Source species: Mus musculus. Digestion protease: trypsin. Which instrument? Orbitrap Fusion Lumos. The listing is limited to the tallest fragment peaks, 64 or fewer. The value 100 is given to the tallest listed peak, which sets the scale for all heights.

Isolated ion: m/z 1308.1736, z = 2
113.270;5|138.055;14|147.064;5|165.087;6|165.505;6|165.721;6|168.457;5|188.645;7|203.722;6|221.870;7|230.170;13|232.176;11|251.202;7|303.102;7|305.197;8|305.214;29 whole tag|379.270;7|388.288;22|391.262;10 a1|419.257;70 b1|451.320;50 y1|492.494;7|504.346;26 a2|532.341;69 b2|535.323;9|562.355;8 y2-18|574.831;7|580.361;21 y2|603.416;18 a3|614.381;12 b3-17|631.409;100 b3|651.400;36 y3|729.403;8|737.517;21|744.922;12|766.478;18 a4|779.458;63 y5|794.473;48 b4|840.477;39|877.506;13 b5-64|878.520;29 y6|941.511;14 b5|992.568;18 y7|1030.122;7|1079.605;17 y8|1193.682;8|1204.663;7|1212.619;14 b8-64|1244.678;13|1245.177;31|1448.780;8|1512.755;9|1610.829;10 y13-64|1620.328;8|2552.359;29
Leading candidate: (tmtpro)-NLVYM(ox)YGDM(ox)LSNVGAAEK(tmtpro) (firm, 99%)
Modified residues: a TMTpro tag on the N-terminus, oxidation on M5, oxidation on M9 and a TMTpro tag on K18
Formula: C102[13C]14H185N23[15N]4O36S2
Protein: Antigen peptide transporter 2 (Tap2, P36371)
Precursor neutral mass: 2614.333 Da